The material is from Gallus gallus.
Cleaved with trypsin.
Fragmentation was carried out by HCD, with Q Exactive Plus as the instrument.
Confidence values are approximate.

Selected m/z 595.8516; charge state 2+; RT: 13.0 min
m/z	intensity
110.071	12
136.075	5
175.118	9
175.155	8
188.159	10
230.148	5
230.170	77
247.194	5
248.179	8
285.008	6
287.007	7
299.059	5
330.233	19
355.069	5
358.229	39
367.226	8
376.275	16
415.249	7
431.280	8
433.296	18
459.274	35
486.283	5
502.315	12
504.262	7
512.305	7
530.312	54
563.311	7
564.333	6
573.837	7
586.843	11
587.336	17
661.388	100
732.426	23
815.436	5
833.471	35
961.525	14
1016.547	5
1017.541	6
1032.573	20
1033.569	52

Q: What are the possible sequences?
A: (tmt)-QTAPMGK(tmt)
Confidence in the match: very high

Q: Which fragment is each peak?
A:
376.275 → y1+ +K(tmt)
433.296 → y2+ +G
564.333 → y3+ +M
661.388 → y4+ +P
732.426 → y5+ +A
833.471 → y6+ +T
358.229 → b1+ +(tmt)-Q
459.274 → b2+ +T
530.312 → b3+ +A
512.305 → b3-H2O+
330.233 → a1+
431.280 → a2+
502.315 → a3+
586.843 → p-H2O++
587.336 → p-NH3++
230.170 → intact tag